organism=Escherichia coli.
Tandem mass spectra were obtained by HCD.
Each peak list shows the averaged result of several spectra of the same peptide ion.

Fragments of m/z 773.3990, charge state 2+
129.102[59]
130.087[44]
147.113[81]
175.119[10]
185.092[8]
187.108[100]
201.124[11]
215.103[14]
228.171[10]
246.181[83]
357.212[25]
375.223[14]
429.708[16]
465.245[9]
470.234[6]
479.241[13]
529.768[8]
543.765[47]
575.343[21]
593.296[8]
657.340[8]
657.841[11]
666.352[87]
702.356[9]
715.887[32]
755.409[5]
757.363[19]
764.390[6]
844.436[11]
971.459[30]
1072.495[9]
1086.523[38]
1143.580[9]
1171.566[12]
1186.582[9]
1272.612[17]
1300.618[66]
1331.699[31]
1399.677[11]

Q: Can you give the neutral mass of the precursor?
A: Mass (neutral) 1544.783 Da, computed as (m/z − 1.00728) × 2.

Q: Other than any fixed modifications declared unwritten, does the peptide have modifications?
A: The answer is no.

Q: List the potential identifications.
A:
- DVPSFRPGDTVEVK, very high

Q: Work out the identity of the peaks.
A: 129.10 is y1-H2O; 130.09 is y1-NH3; 147.11 is y1; 185.09 is internal-PS; 187.11 is a2; 201.12 is internal-TV; 215.10 is b2; 228.17 is y2-H2O; 246.18 is y2; 357.21 is y3-H2O; 375.22 is y3; 575.34 is y5; 657.34 is y12-H2O²⁺; 657.84 is y12-NH3²⁺; 666.35 is y12²⁺; 702.36 is b6; 715.89 is y13²⁺; 764.39 is prec-H2O²⁺; 844.44 is y8; 971.46 is b9; 1072.50 is b10; 1143.58 is a11; 1171.57 is b11; 1272.61 is a12; 1300.62 is b12; 1331.70 is y12; 1399.68 is b13

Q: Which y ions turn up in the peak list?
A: y1, y2, y3, y5, y8, y12 and y13.

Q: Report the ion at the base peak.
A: The ion a2 gives the peak at m/z 187.108; it corresponds to the first 2 residues (DV), charge 1+, minus CO.

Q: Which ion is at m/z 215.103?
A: The ion b2 gives the peak at m/z 215.103; it corresponds to the first 2 residues (DV), charge 1+.